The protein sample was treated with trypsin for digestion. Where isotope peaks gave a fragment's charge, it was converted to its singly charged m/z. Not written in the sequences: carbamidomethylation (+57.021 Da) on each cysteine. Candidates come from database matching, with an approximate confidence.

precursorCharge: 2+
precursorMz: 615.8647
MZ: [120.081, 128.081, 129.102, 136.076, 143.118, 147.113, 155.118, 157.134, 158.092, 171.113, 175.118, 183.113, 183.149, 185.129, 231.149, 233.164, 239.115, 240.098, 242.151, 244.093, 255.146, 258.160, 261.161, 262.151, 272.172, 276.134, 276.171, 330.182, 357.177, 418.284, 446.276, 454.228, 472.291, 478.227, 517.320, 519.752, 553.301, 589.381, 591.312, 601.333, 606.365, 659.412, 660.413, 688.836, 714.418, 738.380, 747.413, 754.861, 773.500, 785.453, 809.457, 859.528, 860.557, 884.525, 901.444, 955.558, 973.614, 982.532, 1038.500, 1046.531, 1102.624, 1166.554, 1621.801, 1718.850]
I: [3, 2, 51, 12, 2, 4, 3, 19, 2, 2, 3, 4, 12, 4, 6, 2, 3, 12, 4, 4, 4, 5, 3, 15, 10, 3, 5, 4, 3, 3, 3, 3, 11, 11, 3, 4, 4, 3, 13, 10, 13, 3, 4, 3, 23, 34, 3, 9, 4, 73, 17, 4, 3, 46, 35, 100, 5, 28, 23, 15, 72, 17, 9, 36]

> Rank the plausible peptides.
KFAVALESIPR
Conf.: very high

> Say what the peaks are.
Imm-F	120.081
internal-AV-CO	143.118
internal-AL-CO	157.134
y1-NH3	158.092
internal-AV	171.113
y1	175.118
internal-AL	185.129
internal-AVA	242.151
y2-NH3	255.146
b2-H2O	258.160
y2	272.172
b2	276.171
b3-NH3	330.182
a4	418.284
b4	446.276
y4	472.291
b5	517.320
y5	601.333
y6	714.418
y7	785.453
y8	884.525
y9	955.558
y10	1102.624

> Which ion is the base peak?
Ion y9 is the peak at m/z 955.558: the last 9 residues (AVALESIPR), charge 1+.

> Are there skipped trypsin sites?
1 skipped, after K1.

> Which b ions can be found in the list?
b2, b4 and b5.